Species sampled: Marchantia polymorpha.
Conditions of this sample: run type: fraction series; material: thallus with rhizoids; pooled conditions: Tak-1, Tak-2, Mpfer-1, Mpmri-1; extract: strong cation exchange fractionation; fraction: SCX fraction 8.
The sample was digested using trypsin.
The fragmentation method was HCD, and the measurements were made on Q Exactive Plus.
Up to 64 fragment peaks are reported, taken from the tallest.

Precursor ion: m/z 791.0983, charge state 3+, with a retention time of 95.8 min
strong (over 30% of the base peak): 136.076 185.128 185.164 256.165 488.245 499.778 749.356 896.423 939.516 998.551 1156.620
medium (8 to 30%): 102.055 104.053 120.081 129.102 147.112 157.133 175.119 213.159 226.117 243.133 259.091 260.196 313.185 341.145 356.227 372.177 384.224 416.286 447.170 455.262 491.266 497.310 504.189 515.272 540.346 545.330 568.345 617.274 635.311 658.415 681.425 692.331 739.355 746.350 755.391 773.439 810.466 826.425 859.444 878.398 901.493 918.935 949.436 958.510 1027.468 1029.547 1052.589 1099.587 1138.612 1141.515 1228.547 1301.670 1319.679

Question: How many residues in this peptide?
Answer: 23 residues long.

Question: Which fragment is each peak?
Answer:
m/z 147.11: y1 +K
m/z 260.20: y2 +I
m/z 416.29: y4 +GV
m/z 545.33: y5 +E
m/z 658.42: y6 +I
m/z 773.44: y7 +D
m/z 901.49: y8 +Q
m/z 998.55: y9 +P
m/z 499.78: y9 2+
m/z 1099.59: y10 +T
m/z 1156.62: y11 +G
m/z 1319.68: y12 +Y
m/z 185.13: b2 +IA
m/z 256.17: b3 +A
m/z 384.22: b5 +AG
m/z 497.31: b6 +L
m/z 568.35: b7 +A
m/z 681.43: b8 +I
m/z 810.47: b9 +E
m/z 939.52: b10 +E
m/z 1052.59: b11 +L
m/z 129.10: y1-H2O
m/z 491.27: y9-NH3 2+
m/z 1138.61: y11-H2O
m/z 1301.67: y12-H2O
m/z 157.13: a2
m/z 356.23: a5
m/z 540.35: a7
m/z 185.16: internal-VI-CO
m/z 213.16: internal-VI
m/z 226.12: internal-PQ
m/z 243.13: internal-IE
m/z 259.09: internal-EE
m/z 313.19: internal-AAGL
m/z 341.15: internal-PQD
m/z 372.18: internal-IEE
m/z 102.06: immonium E
m/z 136.08: immonium Y

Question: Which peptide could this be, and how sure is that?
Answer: {"IAAAGLAIEELYGTPQDIEGVIK": "99%"}

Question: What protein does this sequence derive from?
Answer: Uncharacterized protein (AXG93_2982s1090, A0A176VXQ0), residues 1426 to 1448; it is shared, with other genes numbering 1.

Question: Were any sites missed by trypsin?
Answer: No.

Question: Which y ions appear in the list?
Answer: y1, y2, y4, y5, y6, y7, y8, y9, y10, y11 and y12.